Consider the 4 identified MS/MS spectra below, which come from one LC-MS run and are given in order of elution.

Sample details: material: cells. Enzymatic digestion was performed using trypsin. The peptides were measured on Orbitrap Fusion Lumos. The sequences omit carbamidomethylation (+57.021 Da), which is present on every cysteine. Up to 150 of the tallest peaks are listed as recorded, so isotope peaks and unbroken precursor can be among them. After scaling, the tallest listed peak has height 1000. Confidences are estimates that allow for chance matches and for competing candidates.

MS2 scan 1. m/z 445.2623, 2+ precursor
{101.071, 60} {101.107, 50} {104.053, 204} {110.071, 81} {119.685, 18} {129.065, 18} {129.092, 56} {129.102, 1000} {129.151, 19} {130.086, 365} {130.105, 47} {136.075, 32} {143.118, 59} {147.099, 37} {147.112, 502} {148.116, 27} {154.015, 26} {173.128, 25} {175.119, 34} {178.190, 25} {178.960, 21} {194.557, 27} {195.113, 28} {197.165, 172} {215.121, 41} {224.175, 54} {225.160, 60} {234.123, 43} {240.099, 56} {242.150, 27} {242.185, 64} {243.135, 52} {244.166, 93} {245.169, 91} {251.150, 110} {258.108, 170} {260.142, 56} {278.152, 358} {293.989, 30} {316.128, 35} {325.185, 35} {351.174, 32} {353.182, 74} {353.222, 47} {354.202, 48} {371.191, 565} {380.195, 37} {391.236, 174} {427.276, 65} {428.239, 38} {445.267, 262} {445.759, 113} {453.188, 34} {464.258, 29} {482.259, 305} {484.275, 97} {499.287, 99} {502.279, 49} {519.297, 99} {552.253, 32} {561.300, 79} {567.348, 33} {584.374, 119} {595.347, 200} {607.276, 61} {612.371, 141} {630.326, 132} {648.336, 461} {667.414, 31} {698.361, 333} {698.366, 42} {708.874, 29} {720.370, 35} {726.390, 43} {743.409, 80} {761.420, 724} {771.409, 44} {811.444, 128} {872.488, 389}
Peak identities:
- y1, 147.112
- y2, 278.152
- y3, 391.236
- y4, 519.297
- y5, 648.336
- y6, 761.420
- b2, 242.185
- b4, 499.287
- b5, 612.371
- b6, 743.409
- y1-H2O, 129.102
- y1-NH3, 130.086
- y2-H2O, 260.142
- y5-H2O, 630.326
- b2-H2O, 224.175
- b2-NH3, 225.160
- b3-NH3, 354.202
- b4-NH3, 482.259
- b5-NH3, 595.347
- b6-NH3, 726.390
- a1, 101.107
- a5, 584.374
- internal EQ-H2O, 240.099
- internal QI, 242.150
- internal LE, 243.135
- internal EQ, 258.108
- internal LEQ-H2O, 353.182
- internal LEQ, 371.191
- internal LEQI, 484.275
- immonium Q, 101.071
- immonium M, 104.053
- y1-H2O 13C, 130.105
- y1 13C, 148.116
Sequence: KLEQIMK
Certainty: 0.99
Formula: C39H72N10O11S; Observed mass: 888.510 Da

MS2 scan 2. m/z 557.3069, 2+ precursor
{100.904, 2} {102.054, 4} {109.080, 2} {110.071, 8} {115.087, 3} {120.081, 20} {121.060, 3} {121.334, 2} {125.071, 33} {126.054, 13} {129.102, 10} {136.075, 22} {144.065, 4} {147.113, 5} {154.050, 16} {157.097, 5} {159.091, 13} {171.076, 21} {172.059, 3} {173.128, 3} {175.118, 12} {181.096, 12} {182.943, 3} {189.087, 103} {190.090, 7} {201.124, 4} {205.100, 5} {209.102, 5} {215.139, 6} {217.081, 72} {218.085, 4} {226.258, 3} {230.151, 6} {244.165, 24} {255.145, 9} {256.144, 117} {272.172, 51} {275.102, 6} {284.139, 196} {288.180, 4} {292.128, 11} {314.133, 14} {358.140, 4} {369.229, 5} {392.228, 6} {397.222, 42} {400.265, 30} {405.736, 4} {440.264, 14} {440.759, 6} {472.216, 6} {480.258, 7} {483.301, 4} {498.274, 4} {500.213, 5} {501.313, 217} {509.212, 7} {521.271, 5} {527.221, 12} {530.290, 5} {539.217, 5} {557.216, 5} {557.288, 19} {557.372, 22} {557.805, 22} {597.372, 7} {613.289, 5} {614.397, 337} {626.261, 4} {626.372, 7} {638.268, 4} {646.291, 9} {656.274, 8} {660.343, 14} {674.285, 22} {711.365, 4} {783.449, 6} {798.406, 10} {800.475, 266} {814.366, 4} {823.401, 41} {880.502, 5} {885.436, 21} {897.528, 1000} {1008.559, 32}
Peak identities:
- y1, 175.118
- y2, 272.172
- y3, 400.265
- y4, 501.313
- y5, 614.397
- y6, 800.475
- y7, 897.528
- b2, 217.081
- b3, 314.133
- b4, 500.213
- y2-NH3, 255.145
- y4-H2O, 483.301
- y5-NH3, 597.372
- y6-NH3, 783.449
- y6-NH3^2+, 392.228
- y7-NH3, 880.502
- y7-H2O^2+, 440.264
- y8-H2O, 1008.559
- a2, 189.087
- a4, 472.216
- internal IT, 215.139
- internal TK, 230.151
- internal PW-CO, 256.144
- internal PW, 284.139
- internal PWI, 397.222
- immonium E, 102.054
- immonium W, 159.091
- a2 13C, 190.090
- b2 13C, 218.085
Sequence: SEPWITKPR
Certainty: 0.99
Formula: C51H80N14O14; Observed mass: 1112.599 Da

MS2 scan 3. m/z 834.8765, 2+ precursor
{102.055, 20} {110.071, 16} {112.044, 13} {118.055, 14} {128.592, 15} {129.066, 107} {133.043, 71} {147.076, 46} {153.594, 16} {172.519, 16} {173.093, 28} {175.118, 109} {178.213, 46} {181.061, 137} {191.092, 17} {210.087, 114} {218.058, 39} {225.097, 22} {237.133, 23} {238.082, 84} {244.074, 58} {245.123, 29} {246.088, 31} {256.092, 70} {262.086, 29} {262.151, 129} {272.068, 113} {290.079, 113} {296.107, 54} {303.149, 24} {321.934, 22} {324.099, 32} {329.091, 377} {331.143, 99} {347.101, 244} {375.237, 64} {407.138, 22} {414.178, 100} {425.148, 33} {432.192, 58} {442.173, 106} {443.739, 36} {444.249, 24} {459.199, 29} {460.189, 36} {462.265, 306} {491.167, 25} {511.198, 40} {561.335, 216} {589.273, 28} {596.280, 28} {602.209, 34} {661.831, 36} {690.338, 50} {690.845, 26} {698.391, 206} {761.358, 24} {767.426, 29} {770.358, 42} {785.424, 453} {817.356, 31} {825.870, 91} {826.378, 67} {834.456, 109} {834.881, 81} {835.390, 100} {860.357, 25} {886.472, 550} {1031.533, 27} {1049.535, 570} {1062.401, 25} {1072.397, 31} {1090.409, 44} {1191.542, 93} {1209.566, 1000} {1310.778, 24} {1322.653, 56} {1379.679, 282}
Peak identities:
- y1, 175.118
- y2, 262.151
- y3, 375.237
- y4, 462.265
- y5, 561.335
- y6, 698.391
- y7, 785.424
- y8, 886.472
- y8^2+, 443.739
- y9, 1049.535
- y10, 1209.566
- y11, 1322.653
- y11^2+, 661.831
- y12, 1379.679
- y12^2+, 690.338
- y13^2+, 770.358
- b2, 290.079
- b3, 347.101
- b4, 460.189
- y2-NH3, 245.123
- y4-H2O, 444.249
- y7-H2O, 767.426
- y9-H2O, 1031.533
- y10-H2O, 1191.542
- y10-H2O^2+, 596.280
- y13-H2O^2+, 761.358
- b2-H2O, 272.068
- b3-H2O, 329.091
- b4-H2O, 442.173
- b5-H2O, 602.209
- b9-H2O, 1090.409
- a1, 102.055
- a2, 262.086
- a4, 432.192
- p-H2O^2+, 825.870
- p^2+, 834.881
- internal CG, 218.058
- internal SH, 225.097
- internal HV, 237.133
- internal CY-CO, 296.107
- internal CY, 324.099
- internal CGL, 331.143
- internal CYT-H2O, 407.138
- internal CYT, 425.148
- immonium H, 110.071
- immonium C(cam), 133.043
- y12^2+ 13C, 690.845
- p-H2O^2+ 13C, 826.378
- p^2+ 13C, 835.390
Sequence: ECGLCYTSHVSLSR
Certainty: 0.99
Formula: C68H109N21O24S2; Observed mass: 1667.738 Da

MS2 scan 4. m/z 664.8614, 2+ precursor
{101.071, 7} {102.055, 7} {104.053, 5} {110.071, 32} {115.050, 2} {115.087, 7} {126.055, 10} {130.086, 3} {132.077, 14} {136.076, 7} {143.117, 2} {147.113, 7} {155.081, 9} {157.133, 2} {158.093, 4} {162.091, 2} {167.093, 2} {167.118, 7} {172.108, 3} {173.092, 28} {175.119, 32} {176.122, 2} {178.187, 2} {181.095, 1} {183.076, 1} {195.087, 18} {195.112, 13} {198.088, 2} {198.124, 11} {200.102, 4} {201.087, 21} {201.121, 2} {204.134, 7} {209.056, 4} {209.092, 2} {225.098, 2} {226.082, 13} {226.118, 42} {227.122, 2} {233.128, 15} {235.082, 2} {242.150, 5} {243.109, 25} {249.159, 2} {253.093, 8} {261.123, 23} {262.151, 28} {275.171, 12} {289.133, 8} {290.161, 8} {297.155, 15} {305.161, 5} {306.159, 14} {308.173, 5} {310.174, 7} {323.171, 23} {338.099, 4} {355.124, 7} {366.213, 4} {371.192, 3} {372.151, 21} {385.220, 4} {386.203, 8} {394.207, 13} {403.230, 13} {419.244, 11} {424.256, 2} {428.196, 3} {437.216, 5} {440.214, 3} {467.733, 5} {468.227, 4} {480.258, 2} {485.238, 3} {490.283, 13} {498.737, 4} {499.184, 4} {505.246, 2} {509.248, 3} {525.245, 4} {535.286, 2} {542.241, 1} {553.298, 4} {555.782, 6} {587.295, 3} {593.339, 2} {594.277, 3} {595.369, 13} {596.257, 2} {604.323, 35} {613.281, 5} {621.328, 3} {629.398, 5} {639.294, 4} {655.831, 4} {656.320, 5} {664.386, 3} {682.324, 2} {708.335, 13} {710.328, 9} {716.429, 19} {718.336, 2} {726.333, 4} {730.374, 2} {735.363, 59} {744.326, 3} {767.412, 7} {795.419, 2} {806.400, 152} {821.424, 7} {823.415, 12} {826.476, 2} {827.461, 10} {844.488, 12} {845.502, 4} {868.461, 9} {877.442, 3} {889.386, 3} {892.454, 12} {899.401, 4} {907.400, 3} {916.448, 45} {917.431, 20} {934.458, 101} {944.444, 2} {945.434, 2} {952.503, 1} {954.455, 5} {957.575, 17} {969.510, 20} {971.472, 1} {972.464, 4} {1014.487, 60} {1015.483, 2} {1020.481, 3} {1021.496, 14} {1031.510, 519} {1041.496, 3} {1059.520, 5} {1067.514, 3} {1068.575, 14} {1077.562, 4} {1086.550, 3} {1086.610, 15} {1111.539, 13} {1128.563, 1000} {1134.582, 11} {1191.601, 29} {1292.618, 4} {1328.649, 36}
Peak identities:
- y1, 147.113
- y2, 204.134
- y3, 275.171
- y4, 403.230
- y6, 629.398
- y7, 716.429
- y8, 844.488
- y9, 957.575
- y10, 1086.610
- b2, 243.109
- b3, 372.151
- b4, 485.238
- y1-NH3, 130.086
- y4-H2O, 385.220
- y4-NH3, 386.203
- y8-H2O, 826.476
- y8-NH3, 827.461
- b2-H2O, 225.098
- b2-NH3, 226.082
- b3-NH3, 355.124
- immonium Q, 101.071
- immonium E, 102.055
Sequence: NQELQSIIQAGK
Certainty: 0.90
Formula: C56H97N17O20; Observed mass: 1327.708 Da